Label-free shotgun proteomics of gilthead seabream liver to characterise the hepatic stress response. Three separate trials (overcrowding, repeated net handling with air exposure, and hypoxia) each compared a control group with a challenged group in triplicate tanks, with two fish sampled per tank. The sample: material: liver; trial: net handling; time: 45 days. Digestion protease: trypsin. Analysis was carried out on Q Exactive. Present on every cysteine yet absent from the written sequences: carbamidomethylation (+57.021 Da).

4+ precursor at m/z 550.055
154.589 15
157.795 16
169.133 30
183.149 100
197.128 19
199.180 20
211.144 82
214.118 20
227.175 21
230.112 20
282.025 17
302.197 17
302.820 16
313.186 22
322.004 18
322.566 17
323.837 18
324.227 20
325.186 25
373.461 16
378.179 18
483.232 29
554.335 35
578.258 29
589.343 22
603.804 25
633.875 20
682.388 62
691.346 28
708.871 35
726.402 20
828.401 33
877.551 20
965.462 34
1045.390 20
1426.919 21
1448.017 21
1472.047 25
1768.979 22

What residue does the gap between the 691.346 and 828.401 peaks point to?
Delta = 137.055; match: histidine (H) (residue mass 137.059).

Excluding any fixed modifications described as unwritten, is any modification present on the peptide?
The answer is no.

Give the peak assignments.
{"378.18": "y3+ +CAK", "578.26": "y5+ +EA", "691.35": "y6+ +I", "828.40": "y7+ +H", "965.46": "y8+ +H", "483.23": "y8++", "603.80": "y10++ +LQ", "708.87": "y12++ +PI", "211.14": "b2+ +PL", "554.34": "b5+ +FPV", "682.39": "b7+ +AG", "183.15": "a2+", "169.13": "internal PV-CO", "197.13": "internal PV", "199.18": "internal IL-CO", "227.18": "internal IL", "324.23": "internal PIL", "325.19": "internal PVAG", "589.34": "internal PILQH", "726.40": "internal PILQHH"}

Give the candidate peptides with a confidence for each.
PLFPVAGVPILQHHIEACAK - 99%

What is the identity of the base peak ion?
At m/z 183.149 the ion is a2+, which denotes the first 2 residues (PL), charge 1+, minus CO.